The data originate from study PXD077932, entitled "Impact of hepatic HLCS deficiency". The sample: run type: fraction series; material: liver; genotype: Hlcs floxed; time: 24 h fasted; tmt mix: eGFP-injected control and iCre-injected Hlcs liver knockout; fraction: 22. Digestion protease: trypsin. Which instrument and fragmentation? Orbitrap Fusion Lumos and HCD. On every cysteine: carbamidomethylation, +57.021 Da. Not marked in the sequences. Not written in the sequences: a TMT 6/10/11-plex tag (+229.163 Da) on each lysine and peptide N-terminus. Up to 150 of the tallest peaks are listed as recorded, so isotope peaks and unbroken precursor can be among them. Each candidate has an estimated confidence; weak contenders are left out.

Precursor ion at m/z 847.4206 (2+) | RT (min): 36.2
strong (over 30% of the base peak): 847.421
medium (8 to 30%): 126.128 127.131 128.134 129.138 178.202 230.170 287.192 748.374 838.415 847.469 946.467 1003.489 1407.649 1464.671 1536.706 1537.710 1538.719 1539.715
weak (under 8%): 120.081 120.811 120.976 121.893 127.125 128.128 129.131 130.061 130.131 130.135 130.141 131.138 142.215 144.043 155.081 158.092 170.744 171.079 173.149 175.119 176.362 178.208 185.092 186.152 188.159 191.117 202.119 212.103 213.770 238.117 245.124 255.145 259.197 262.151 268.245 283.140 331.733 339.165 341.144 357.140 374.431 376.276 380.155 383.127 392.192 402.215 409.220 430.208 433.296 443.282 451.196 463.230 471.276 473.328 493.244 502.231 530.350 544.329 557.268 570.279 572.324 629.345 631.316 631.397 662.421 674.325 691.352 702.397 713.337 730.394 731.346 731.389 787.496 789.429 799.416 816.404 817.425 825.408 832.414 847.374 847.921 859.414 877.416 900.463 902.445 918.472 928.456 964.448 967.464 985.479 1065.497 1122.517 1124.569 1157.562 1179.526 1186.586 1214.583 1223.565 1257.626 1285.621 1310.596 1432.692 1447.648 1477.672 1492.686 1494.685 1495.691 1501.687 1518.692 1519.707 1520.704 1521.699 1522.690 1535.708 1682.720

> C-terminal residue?
R, that is, arginine.

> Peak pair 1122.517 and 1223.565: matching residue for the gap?
For a gap of 101.048, the match is threonine (T), with residue mass 101.048.

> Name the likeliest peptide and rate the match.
{"GPSTGTSEGPGGAFSR": 0.99}

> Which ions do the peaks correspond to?
175.119 y_1
262.151 y_2
409.220 y_3
691.352 y_7
748.374 y_8
877.416 y_9
964.448 y_10
1065.497 y_11
1122.517 y_12
1223.565 y_13
1310.596 y_14
1407.649 y_15
287.192 b_1
471.276 b_3
572.324 b_4
629.345 b_5
730.394 b_6
817.425 b_7
946.467 b_8
1003.489 b_9
1157.562 b_11
1214.583 b_12
1285.621 b_13
1432.692 b_14
158.092 y_1-NH3
245.124 y_2-NH3
392.192 y_3-NH3
463.230 y_4-NH3
674.325 y_7-NH3
731.346 y_8-NH3
430.208 y_9-H2O++
799.416 b_7-H2O
928.456 b_8-H2O
985.479 b_9-H2O
259.197 a_1
443.282 a_3
544.329 a_4
702.397 a_6
789.429 a_7
918.472 a_8
1186.586 a_12
1257.626 a_13
838.415 prec-H2O++
847.421 prec++
155.081 GP internal
185.092 PS internal
212.103 GPG internal
283.140 PGGA internal
341.144 EGPG internal
120.081 imm. F
230.170 whole tag
126.128 reporter ion
127.125 reporter ion
127.131 reporter ion
128.128 reporter ion
128.134 reporter ion
129.131 reporter ion
129.138 reporter ion
130.131 reporter ion
130.135 reporter ion
130.141 reporter ion
131.138 reporter ion
847.921 prec++ 13C

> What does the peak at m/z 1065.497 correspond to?
The identity of the m/z 1065.497 peak is y_11: the last 11 residues (TSEGPGGAFSR), charge 1+.

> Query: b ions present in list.
b1, b3, b4, b5, b6, b7, b8, b9, b11, b12, b13 and b14.

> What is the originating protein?
WASH complex subunit 1 (Washc1, Q8VDD8), residues 435 to 450.